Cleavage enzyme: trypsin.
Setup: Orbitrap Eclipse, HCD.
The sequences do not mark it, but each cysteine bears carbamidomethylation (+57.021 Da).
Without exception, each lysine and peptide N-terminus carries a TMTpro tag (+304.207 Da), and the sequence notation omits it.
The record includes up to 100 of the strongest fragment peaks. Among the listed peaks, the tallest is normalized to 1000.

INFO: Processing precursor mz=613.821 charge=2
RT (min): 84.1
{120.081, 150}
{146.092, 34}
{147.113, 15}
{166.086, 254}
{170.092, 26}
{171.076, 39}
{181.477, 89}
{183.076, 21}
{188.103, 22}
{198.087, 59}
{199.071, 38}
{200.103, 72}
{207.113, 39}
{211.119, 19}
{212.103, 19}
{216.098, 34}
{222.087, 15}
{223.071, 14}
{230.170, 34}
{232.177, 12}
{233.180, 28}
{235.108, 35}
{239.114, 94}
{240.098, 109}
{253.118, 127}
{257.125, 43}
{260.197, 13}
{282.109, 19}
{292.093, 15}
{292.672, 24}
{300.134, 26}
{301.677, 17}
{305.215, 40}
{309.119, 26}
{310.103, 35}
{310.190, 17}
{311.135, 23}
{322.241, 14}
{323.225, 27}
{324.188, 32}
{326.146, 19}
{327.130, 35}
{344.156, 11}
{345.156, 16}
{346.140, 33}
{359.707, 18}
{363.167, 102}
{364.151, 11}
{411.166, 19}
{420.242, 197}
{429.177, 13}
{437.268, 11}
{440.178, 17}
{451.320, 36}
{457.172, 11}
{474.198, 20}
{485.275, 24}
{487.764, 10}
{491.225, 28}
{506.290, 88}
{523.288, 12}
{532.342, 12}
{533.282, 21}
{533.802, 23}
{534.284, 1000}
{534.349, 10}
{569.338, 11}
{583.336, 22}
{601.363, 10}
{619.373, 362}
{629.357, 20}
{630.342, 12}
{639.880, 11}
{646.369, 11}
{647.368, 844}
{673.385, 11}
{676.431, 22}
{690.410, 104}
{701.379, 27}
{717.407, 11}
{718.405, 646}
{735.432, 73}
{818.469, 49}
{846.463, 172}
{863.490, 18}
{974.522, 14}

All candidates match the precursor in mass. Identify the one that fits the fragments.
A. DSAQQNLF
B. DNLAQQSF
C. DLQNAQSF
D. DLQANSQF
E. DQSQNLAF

DNLAQQSF, option B. Per candidate, the matched b and y ions number 2 for A, 8 for B, 5 for C, 3 for D and 2 for E.

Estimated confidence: 0.99
Peak identities: 534.284: b2 | 647.368: b3 | 718.405: b4 | 619.373: a3 | 166.086: y1 | 420.242: b1 | 846.463: b5 | 120.081: immonium F | 253.118: y2 | 690.410: a4 | 363.167: y3-H2O | 506.290: a2 | 200.103: internal AQ | 198.087: internal QS-H2O | 818.469: a5 | 257.125: internal QQ | 305.215: whole tag | 235.108: y2-H2O | 216.098: internal QS | 491.225: y4-H2O | 701.379: b4-NH3 | 188.103: internal QS-CO | 629.357: b3-H2O | 326.146: internal QQS-H2O | 974.522: b6 | 630.342: b3-NH3 | 364.151: y3-NH3 | 344.156: internal QQS